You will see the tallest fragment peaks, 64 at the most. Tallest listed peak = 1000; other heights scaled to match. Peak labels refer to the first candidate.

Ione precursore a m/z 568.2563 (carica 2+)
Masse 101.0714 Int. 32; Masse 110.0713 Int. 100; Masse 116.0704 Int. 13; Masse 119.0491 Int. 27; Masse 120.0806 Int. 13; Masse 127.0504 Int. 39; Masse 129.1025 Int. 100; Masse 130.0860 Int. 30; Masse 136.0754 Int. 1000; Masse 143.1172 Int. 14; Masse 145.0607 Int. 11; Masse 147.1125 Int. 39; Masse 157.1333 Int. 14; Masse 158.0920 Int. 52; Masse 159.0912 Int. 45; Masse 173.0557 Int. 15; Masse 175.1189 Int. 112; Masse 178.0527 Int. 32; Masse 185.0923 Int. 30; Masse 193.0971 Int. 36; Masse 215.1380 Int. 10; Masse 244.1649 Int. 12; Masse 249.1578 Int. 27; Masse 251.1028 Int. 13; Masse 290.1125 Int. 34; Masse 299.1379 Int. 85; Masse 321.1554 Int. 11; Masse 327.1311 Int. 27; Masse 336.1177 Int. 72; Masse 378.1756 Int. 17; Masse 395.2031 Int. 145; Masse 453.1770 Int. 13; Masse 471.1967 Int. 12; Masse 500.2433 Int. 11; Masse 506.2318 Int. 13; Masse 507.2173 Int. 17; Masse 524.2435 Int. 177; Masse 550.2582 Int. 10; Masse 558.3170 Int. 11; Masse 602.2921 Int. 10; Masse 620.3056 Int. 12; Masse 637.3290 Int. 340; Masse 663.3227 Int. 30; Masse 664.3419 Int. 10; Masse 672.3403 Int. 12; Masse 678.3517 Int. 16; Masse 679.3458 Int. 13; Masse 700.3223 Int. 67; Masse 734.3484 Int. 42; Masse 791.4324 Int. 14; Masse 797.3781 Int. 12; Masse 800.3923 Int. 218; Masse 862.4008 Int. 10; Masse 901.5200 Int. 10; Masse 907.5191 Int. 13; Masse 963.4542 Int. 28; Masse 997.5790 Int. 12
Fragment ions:
175.1189,y1
395.2031,y3
524.2435,y4
637.3290,y5
800.3923,y6
963.4542,y7
173.0557,b2
336.1177,b3
158.0920,y1-NH3
321.1554,y2-NH3
378.1756,y3-NH3
506.2318,y4-H2O
507.2173,y4-NH3
620.3056,y5-NH3
145.0607,a2
299.1379,internal YY-CO
327.1311,internal YY
136.0754,imm Y
Sequence: GDYYLEGYR, near certain
Calculated mass: 1134.4982 Da

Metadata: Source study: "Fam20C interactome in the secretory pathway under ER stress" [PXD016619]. Material from Homo sapiens was analysed. Sample details: strain: HepG2; material: cells; genotype: FLAG-tagged Fam20C overexpression; extract: anti-FLAG immunoprecipitation, in-gel digest. Digestion: trypsin. The instrument was Q Exactive, and the fragmentation method was HCD.